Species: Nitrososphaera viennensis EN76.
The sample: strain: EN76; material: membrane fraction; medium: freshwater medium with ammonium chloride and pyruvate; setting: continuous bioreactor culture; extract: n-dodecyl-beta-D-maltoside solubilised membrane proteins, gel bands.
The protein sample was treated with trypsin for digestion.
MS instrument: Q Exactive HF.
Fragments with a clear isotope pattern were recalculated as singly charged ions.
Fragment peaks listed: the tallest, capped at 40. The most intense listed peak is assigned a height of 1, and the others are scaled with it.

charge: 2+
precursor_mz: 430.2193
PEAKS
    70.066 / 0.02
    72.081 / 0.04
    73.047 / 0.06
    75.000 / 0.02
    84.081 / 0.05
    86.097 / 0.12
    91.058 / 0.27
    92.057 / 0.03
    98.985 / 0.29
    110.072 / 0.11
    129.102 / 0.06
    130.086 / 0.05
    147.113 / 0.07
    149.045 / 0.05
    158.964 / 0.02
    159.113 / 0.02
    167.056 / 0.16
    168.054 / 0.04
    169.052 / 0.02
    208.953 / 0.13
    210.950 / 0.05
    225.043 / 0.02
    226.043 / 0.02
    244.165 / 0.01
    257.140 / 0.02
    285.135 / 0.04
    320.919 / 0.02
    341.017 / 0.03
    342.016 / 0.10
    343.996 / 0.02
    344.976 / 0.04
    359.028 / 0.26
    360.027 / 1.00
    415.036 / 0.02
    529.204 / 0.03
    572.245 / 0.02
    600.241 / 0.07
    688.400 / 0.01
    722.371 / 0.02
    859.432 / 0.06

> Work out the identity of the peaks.
y1 +K 147.113
y6 722.371
b2 +HF 285.135
b4 +ED 529.204
b5 +A 600.241
y1-H2O 129.102
y1-NH3 130.086
a2 257.140
a5 572.245
parent 859.432
immonium K-NH3 84.081
immonium L/I 86.097
immonium H 110.072

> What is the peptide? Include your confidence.
HFEDAIK
Certainty: 0.98

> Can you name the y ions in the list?
y1 and y6.

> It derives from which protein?
AAA family ATPase, CDC48 subfamily protein (cdc48-6, A0A060HU21), residues 696 to 702.

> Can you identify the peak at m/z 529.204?
That peak, m/z 529.204, is b4: the first 4 residues (HFED), charge 1+.

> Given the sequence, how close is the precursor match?
Theory gives m/z 430.2191; the error is then +0.6 ppm.